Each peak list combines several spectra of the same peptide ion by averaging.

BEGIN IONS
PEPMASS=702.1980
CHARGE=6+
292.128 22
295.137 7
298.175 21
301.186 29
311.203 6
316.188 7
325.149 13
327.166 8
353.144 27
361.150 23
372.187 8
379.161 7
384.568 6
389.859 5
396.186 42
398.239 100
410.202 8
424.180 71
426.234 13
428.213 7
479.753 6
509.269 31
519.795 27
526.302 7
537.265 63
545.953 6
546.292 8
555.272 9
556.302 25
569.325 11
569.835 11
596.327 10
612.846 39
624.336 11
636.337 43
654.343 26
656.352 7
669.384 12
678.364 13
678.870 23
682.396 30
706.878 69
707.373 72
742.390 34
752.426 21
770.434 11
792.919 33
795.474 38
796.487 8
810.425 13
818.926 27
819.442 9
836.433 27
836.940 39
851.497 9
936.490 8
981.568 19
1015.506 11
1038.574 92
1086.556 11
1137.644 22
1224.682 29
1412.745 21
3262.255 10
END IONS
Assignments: y4 at 398.239 | y9 at 1038.574 | y13++ M+1 at 707.373 | b5-H2O at 424.180 | y13++ at 706.878 | b6-H2O at 537.265 | b7-H2O at 636.337 | y16++ M+1 at 836.940 | y11++ at 612.846 | y7 at 795.474 | y14++ at 742.390 | y15++ at 792.919 | y5-NH3 at 509.269 | y6 at 682.396 | y3 at 301.186 | y11 at 1224.682 | b4-H2O at 353.144 | y9++ at 519.795 | y16++ at 836.433 | b7 at 654.343 | internal-TAGM at 361.150 | internal-FSG at 292.128 | y10 at 1137.644 | internal-TLT-H2O at 298.175 | y13 at 1412.745 | y8 at 981.568 | y12++ at 678.364 | y10++ M+1 at 569.835 | b21-H2O++ at 1086.556 | y10++ at 569.325 | b12-H2O++ at 596.327 | b6 at 555.272 | b16++ at 819.442 | y7 M+1 at 796.487 | y18++ at 936.490 | internal-PTQ at 327.166 | b11-NH3++ at 546.292 | internal-SGFS at 379.161 | internal-PTQT at 428.213 | internal-TLT at 316.188 | y5 at 526.302
Interpretation: ESGPALVKPTQTLTLTC[Carbamidomethyl]TFSGFSLSTAGMSVGWIRQPPGK
Probability correct: 0.90
Molecular formula: C187H299N49O57S2
Calculated monoisotopic mass: 4207.1446 Da

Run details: Fragmented using HCD.